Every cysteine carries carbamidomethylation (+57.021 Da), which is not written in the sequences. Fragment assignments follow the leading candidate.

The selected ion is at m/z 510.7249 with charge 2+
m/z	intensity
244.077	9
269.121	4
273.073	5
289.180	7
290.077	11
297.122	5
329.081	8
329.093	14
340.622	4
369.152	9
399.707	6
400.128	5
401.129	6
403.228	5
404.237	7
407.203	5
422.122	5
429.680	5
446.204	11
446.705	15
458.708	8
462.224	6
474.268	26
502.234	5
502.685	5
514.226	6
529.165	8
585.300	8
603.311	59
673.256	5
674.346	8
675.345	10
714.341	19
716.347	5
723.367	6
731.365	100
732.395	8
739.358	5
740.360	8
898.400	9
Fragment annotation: {"290.077": "b2", "329.093": "b3-H2O", "400.128": "b4-H2O", "403.228": "y4", "446.204": "y9²⁺", "474.268": "y5", "529.165": "b5-H2O", "585.300": "y6-H2O", "603.311": "y6", "674.346": "y7", "714.341": "y8-NH3", "731.365": "y8"}
Interpretation: ECGAEANAAK
P(correct): 99%
Alternatives: none in contention
PTMs: only the fixed ones
Calculated monoisotopic mass: 1019.4342 Da
Backbone bonds with an ion: 6 of 9
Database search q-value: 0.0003
Neutral mass: 1019.435 Da
Order not shown by the fragments: N7-K10

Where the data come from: Origin (species): Caulobacter vibrioides NA1000. Recorded for this sample: strain: NA1000; medium: PYE. The enzyme used for digestion was trypsin. Note that the instrument was timsTOF Pro.